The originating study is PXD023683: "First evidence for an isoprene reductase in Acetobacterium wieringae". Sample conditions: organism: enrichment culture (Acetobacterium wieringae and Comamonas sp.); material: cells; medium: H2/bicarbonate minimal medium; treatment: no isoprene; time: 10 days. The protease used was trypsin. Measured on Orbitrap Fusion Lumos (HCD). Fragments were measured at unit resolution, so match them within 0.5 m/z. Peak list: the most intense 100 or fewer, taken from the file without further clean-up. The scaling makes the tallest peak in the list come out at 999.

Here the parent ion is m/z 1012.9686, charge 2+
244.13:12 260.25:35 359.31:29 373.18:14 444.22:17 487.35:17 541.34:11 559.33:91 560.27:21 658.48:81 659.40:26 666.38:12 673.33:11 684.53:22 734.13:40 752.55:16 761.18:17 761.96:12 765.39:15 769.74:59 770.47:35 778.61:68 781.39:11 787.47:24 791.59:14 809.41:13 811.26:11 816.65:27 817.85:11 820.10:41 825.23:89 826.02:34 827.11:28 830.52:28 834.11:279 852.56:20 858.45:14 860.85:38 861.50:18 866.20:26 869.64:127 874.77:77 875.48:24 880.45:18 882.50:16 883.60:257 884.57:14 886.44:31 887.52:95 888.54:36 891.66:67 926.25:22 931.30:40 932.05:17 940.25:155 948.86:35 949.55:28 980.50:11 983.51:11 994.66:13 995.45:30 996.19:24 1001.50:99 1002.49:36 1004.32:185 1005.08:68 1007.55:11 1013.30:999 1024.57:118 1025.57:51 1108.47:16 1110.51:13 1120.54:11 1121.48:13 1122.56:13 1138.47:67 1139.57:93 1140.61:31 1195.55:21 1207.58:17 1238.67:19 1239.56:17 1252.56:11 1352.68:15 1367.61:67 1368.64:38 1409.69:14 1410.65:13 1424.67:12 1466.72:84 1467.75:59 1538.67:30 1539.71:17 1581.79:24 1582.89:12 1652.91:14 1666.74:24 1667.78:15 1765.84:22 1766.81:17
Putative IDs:
1) KDEADGGNVDHGGDGNQVIK 99%
Mods: none
Formula: C81H129N27O34
Mass error: +1.5 ppm
Intensity explained: 59%
Bonds covered: 18 of 19
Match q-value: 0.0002
What each peak is: b2 244.13, y2 260.25, y3 359.31, b3 373.18, b4 444.22, y4 487.35, b5-18 541.34, b5 559.33, b5 M+1 560.27, y6 658.48, y6 M+1 659.40, b7 673.33, b14^2 684.53, y15^2 734.13, b8 787.47, y16^2 791.59, y8 830.52, b17^2 834.11, a9 858.45, y9-18 or b9-17 869.64, y18-18^2 882.50, b18^2 883.60, b9 886.44, y9 887.52, y9 M+1 888.54, y18^2 891.66, b19^2 or y19-18^2 940.25, y19^2 948.86, b10-18 983.51, b10 1001.50, b10 M+1 1002.49, parent-18^2 1004.32, y10-17 1007.55, y10 1024.57, y10 M+1 1025.57, a11 1110.51, b11-18 1120.54, b11-17 1121.48, y11-17 1122.56, b11 1138.47, y11 1139.57, y11 M+1 1140.61, b12 1195.55, y12 1238.67, y12 M+1 1239.56, b13 1252.56, y13 1352.68, b14 1367.61, b14 M+1 1368.64, y14 1409.69, y14 M+1 1410.65, b15 1424.67, y15 1466.72, y15 M+1 1467.75, b16 1538.67, b16 M+1 1539.71, y16 1581.79, y16 M+1 1582.89, y17 1652.91, b17 1666.74, b17 M+1 1667.78, b18 1765.84, b18 M+1 1766.81